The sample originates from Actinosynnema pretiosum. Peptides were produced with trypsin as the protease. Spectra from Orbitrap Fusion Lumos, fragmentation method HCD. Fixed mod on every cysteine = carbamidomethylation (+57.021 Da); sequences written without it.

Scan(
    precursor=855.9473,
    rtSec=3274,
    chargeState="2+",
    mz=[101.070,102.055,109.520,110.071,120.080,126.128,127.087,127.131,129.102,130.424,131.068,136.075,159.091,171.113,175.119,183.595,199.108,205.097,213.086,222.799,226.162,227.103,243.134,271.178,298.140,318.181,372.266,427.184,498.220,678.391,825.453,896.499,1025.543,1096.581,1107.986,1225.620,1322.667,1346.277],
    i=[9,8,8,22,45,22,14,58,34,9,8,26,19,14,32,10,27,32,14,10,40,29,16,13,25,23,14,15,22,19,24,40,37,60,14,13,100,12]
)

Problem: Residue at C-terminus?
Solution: R, that is, arginine.

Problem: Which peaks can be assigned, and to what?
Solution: 175.119 is y1 +R; 678.391 is y6; 825.453 is y7 +F; 896.499 is y8 +A; 1025.543 is y9 +E; 1096.581 is y10 +A; 1225.620 is y11 +E; 1322.667 is y12 +P; 205.097 is b2 +FG; 318.181 is b3 +L; 271.178 is y2-NH3; 171.113 is internal GL; 199.108 is internal PE-CO; 227.103 is internal PE; 298.140 is internal APE; 427.184 is internal PEAE; 498.220 is internal PEAEA; 102.055 is E immonium; 120.080 is F immonium; 136.075 is Y immonium

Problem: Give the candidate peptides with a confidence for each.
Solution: FGLAPEAEAFYAGVLR
Conf.: firm
Not ruled out: n/a